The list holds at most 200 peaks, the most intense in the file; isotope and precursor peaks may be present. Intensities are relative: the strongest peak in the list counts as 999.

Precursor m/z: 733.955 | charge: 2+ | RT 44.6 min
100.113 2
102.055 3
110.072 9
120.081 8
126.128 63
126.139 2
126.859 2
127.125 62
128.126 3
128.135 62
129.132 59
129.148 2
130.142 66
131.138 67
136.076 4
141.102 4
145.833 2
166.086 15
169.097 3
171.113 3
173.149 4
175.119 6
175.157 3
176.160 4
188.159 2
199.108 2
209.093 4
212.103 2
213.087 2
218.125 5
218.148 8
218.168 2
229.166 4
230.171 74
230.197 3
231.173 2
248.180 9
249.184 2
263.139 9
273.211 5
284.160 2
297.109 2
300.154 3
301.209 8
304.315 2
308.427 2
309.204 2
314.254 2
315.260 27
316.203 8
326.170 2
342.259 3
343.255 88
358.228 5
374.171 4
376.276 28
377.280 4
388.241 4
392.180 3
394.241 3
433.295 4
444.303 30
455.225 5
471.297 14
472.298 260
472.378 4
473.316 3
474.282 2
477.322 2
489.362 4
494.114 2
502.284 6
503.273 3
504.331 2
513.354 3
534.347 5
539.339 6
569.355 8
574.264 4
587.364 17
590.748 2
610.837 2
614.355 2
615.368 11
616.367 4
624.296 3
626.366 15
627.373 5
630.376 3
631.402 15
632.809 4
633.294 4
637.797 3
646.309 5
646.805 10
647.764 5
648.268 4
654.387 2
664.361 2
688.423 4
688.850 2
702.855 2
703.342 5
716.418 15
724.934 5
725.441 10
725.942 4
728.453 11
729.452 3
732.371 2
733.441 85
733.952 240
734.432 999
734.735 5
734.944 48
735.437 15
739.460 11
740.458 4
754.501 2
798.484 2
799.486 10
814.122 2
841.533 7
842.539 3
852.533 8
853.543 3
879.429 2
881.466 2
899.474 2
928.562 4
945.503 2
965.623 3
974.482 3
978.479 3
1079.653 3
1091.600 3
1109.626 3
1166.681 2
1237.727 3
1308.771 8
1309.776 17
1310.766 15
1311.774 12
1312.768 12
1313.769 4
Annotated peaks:
376.28	y1 +K(+229.16)
539.34	y2 +Y
626.37	y3 +S
739.46	y4 +L
852.53	y5 +L
965.62	y6 +L
1079.65	y7 +N
1166.68	y8 +S
301.21	b1 +(+229.16)-A
388.24	b2 +S
502.28	b3 +N
615.37	b4 +L
728.45	b5 +L
841.53	b6 +L
928.56	b7 +S
273.21	a1
474.28	a3
725.44	precursor-NH3++
733.95	precursor++
136.08	imm(Y)
230.17	intact tag
126.13	reporter
127.13	reporter
128.13	reporter
128.14	reporter
129.13	reporter
130.14	reporter
131.14	reporter
231.17	intact tag isotope
377.28	y1 isotope
616.37	b4 isotope
627.37	y3 isotope
725.94	precursor-NH3++ isotope
729.45	b5 isotope
740.46	y4 isotope
842.54	b6 isotope
853.54	y5 isotope
Sequence: (+229.16)-ASNLLLSYK(+229.16), probability 0.99
Mods: a TMT 6/10/11-plex tag on the N-terminus and a TMT 6/10/11-plex tag on K9 | Chemical formula: C62[13C]8H117N13[15N]2O18 | Observed mass: 1465.895 Da | Residues the ladder does not order: none

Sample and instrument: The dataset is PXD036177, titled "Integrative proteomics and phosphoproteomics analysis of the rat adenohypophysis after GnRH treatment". The sample derives from Rattus norvegicus. Proteolysis: trypsin. The instrument in this experiment was Q Exactive HF; ions were fragmented by HCD.